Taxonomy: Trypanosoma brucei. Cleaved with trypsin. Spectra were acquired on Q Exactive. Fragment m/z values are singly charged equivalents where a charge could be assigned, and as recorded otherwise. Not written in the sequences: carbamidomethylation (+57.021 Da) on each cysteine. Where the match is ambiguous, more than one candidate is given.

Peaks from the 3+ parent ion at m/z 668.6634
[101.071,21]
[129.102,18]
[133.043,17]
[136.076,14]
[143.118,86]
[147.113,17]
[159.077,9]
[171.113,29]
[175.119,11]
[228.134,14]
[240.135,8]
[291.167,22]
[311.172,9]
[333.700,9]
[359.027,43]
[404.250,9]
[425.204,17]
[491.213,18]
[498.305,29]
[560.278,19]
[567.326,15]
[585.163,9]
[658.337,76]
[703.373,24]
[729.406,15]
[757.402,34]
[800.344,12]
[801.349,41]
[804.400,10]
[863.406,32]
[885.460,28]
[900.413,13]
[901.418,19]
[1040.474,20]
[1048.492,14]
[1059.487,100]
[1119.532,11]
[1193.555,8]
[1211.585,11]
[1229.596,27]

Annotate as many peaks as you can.
  147.113 y1 +K
  291.167 y3 +GS
  404.250 y4 +I
  703.373 y7 +GNQ
  863.406 y8 +C
  1048.492 y10 +GQ
  1119.532 y11 +A
  498.305 b4
  658.337 b5 +C
  757.402 b6 +V
  885.460 b7 +Q
  129.102 y1-H2O
  729.406 a6
  101.071 immonium Q
  133.043 immonium C(cam)

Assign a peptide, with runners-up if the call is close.
REIVCVQAGQCGNQIGSK
How sure: 99%

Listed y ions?
y1, y3, y4, y7, y8, y10 and y11.

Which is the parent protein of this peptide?
Tubulin beta chain (TB927.1.2330, Q4GYY6), residues 2 to 19.